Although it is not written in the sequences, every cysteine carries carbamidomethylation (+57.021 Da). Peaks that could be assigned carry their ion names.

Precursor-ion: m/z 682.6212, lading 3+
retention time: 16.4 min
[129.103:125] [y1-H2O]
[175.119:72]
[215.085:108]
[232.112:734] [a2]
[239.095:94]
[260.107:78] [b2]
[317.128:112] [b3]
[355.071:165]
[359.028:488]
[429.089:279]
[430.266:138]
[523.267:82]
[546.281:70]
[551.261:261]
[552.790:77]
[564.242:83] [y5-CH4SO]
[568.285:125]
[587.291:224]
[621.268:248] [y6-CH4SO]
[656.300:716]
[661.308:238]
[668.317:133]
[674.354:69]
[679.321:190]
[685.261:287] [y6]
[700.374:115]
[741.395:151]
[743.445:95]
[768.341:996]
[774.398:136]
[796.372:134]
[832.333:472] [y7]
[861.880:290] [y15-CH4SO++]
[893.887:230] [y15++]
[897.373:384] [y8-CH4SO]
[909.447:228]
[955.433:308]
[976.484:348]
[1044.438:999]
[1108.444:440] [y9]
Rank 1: CVGLQDHQFEFGSCM[Oxidation]SK, 90%
Chemical formula: C85H128N24O29S3 | Theoretical neutral mass: 2044.8441 Da | Neutral mass: 2044.842 Da | Order taken from the database: C1-V2, L4-Q8, F9-E10, G12-K17

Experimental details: Protein cleavage by trypsin.